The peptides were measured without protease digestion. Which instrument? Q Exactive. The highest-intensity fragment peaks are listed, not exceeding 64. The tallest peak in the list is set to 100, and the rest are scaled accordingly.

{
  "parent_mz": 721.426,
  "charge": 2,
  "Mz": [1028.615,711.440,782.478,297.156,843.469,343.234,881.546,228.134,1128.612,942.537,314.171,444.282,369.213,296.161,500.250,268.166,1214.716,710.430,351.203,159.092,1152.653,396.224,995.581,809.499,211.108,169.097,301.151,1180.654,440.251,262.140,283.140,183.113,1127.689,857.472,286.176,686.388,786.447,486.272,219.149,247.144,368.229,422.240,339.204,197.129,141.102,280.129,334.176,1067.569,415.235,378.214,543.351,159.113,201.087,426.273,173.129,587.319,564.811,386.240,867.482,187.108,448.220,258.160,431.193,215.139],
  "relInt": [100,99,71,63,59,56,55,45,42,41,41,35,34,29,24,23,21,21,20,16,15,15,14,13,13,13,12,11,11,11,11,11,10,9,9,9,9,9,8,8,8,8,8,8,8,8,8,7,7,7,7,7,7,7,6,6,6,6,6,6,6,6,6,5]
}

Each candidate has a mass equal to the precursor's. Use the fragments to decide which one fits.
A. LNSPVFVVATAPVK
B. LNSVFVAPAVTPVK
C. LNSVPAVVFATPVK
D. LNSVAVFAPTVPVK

Candidate B. Count of matched b and y ions: 4 for A, 10 for B, 6 for C and 7 for D.

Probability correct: 99%
Marked peaks:
343.23,y3
444.28,y4
543.35,y5
711.44,y7
782.48,y8
881.55,y9
1028.62,y10
1127.69,y11
1214.72,y12
228.13,b2
426.27,y4-H2O
211.11,b2-NH3
297.16,b3-H2O
396.22,b4-H2O
141.10,internal AP-CO
159.11,internal SV-CO
169.10,internal AP
187.11,internal SV
197.13,internal PV
219.15,internal VF-CO
247.14,internal VF
268.17,internal VAP
283.14,internal NSV-H2O
301.15,internal NSV
334.18,internal SVF
339.20,internal VAPA
369.21,internal PAVT
415.24,internal FVAP
448.22,internal NSVF